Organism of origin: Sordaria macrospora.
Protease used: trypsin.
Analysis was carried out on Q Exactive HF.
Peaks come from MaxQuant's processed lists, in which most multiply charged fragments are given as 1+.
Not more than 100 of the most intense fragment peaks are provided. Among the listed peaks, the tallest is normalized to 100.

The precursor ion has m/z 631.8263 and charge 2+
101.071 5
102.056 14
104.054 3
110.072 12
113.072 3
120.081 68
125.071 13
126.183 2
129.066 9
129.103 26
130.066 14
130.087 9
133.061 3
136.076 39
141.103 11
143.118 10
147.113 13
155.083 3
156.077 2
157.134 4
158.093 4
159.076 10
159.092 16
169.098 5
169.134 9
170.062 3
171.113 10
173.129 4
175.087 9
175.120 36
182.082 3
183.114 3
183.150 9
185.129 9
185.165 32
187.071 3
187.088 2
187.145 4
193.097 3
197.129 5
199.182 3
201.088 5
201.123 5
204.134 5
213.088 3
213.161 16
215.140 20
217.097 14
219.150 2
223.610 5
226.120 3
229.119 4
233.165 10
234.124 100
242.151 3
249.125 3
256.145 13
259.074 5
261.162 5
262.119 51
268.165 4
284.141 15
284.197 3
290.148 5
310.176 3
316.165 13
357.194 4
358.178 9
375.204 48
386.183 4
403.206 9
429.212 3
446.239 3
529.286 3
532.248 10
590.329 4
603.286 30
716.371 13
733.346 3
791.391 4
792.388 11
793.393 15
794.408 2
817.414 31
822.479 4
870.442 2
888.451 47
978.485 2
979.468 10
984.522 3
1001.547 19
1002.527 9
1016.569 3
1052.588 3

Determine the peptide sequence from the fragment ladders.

Precursor at m/z 631.8263 and 2+, hence neutral mass 1261.638 Da.

y series, read from the C-terminus, starting from water plus a proton (19.018):
y1 175.120: +156.102 = R
y3 403.206: +228.086 = perhaps M + P, or N + N (order unknown)
y4 532.248: +129.042 = E
y5 603.286: +71.038 = A
y6 716.371: +113.085 = L/I
y7 817.414: +101.043 = T
y8 888.451: +71.037 = A
y9 1001.547: +113.096 = L/I
Last y -> MH+ (whole peptide): 261.10 = perhaps C(+57.02) + T, or F + N, or M(+15.99) + N (order unknown)

b ladder, read from the N-terminal end, beginning with a proton (1.007):
b2 262.119: +261.112 = perhaps F + N (order unknown)
b3 375.204: +113.085 = L/I
b4 446.239: +71.035 = A

These steps get as far as [gap 261.112]LATLAE[gap 228.086]R, leaving the gaps open. Leu and Ile weigh the same, so both are written L.

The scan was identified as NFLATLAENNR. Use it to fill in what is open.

261.112: NF, 261.111 by calculation
228.086: NN, 228.086 by calculation
Its calculated mass is 1261.641 Da, and the precursor gives 1261.638.

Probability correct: 99%
Explained peaks: y1 175.12 | y3 403.21 | y4 532.25 | y5 603.29 | y6 716.37 | y7 817.41 | y8 888.45 | y9 1001.55 | b2 262.12 | b3 375.20 | b4 446.24 | y1-NH3 158.09 | y3-NH3 386.18 | y8-H2O 870.44 | y9-NH3 984.52 | b3-H2O 357.19 | b3-NH3 358.18 | b4-NH3 429.21 | a2 234.12 | internal LA-CO 157.13 | internal LA 185.13 | internal TL-CO 187.15 | internal TL-H2O 197.13 | internal AE 201.09 | internal TL 215.14 | internal FL-CO 233.17 | internal FL 261.16 | imm E 102.06 | imm F 120.08